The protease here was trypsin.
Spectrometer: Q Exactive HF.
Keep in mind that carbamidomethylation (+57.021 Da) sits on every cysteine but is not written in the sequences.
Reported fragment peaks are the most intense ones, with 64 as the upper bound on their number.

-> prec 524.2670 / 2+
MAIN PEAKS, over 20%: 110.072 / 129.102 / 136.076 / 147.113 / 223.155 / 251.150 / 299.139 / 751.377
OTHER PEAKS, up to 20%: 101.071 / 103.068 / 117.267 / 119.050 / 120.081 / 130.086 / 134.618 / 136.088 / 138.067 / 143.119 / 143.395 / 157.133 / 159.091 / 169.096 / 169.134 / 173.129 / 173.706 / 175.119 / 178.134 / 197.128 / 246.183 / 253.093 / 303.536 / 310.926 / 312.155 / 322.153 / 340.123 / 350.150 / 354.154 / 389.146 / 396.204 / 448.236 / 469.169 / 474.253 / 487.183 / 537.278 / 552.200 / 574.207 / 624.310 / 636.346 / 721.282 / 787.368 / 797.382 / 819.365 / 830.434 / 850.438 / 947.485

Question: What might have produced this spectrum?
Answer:
- HIYWSDVK	95%

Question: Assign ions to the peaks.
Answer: 110.072 = H immonium, 129.102 = y1-H2O, 130.086 = y1-NH3, 136.076 = Y immonium, 147.113 = y1, 159.091 = W immonium, 223.155 = a2, 246.183 = y2, 251.150 = b2, 322.153 = int. YW-CO, 350.150 = int. YW, 389.146 = int. WSD, 396.204 = b3-H2O, 448.236 = y4, 797.382 = y6
Apparently also in the isolation window: VPVDVAYQR (2+), giving 175.119 = y1, 197.128 = b2, 537.278 = y4, 636.346 = y5, 751.377 = y6, 850.438 = y7